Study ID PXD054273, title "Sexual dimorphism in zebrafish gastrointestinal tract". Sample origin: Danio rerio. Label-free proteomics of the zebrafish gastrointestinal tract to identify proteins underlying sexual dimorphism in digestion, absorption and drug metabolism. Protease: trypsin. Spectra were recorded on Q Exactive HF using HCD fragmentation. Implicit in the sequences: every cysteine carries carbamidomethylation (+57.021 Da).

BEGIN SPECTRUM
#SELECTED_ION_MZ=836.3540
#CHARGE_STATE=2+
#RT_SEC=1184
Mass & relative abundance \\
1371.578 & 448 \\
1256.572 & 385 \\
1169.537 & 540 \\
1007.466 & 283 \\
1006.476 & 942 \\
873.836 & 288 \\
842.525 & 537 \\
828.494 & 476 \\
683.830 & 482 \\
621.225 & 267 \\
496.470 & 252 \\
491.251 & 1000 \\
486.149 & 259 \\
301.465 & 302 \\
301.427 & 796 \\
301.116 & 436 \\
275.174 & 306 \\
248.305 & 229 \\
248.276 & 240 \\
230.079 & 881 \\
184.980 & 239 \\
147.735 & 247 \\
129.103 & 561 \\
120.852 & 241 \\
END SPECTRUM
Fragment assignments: {"129.103": "y1-H2O", "230.079": "b2", "275.174": "y2", "301.116": "b3", "486.149": "b5-NH3", "491.251": "y4", "1006.476": "y9", "1169.537": "y10", "1256.572": "y11", "1371.578": "y12"}
Candidates:
- DNADSYEDTAVSEQK | near certain
Molecular formula: C67H102N18O32
Theoretical neutral mass: 1670.6908 Da
Precursor mass error: +1.6 ppm
Intensity explained: 54%
Observed mass: 1670.693 Da
Order not shown by the fragments: D1-N2, E7-V11, S12-E13, Q14-K15